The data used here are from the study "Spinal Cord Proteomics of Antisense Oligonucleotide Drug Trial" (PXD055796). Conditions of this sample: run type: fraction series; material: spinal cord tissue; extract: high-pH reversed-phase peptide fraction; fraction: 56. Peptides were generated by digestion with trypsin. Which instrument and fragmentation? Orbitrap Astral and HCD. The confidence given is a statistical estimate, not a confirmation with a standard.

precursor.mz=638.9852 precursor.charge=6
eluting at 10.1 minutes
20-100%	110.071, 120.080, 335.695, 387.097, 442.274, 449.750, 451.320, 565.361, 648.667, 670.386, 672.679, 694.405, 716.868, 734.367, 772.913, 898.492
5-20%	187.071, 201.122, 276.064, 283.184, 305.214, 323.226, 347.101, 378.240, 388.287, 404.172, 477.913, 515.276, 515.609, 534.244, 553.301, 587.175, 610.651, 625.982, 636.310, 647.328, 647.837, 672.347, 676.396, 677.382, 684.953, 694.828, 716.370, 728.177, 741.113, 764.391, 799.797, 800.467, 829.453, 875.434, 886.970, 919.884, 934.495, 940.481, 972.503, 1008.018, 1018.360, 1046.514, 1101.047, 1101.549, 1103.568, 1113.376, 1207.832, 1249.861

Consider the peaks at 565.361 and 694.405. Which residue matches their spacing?
They sit 129.044 apart, and that matches glutamate (E) (residue mass 129.043).

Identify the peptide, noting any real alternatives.
[TMTpro]-HIDIDPNNAHILDGNAADLQAEC[Carbamidomethyl]DAFENK[TMTpro]
Confidence: 99%

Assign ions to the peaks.
451.320 is y(1), 565.361 is y(2), 283.184 is y(2)^2+, 694.405 is y(3), 442.274 is b(1), 670.386 is b(3), 335.695 is b(3)^2+, 898.492 is b(5), 449.750 is b(5)^2+, 647.837 is b(9)^2+, 716.370 is b(10)^2+, 477.913 is b(10)^3+, 772.913 is b(11)^2+, 515.609 is b(11)^3+, 829.453 is b(12)^2+, 553.301 is b(12)^3+, 886.970 is b(13)^2+, 610.651 is b(14)^3+, 972.503 is b(15)^2+, 648.667 is b(15)^3+, 1008.018 is b(16)^2+, 672.347 is b(16)^3+, 1101.047 is b(18)^2+, 734.367 is b(18)^3+, 676.396 is y(3)-H2O, 677.382 is y(3)-NH3, 764.391 is b(11)-NH3^2+, 187.071 is int AD, 276.064 is int C[Carbamidomethyl]D, 347.101 is int C[Carbamidomethyl]DA, 534.244 is int PNNAH, 647.328 is int PNNAHI, 110.071 is immonium H, 120.080 is immonium F, 305.214 is intact tag, 672.679 is b(16)^3+ isotope, 716.868 is b(10)^2+ isotope, 1101.549 is b(18)^2+ isotope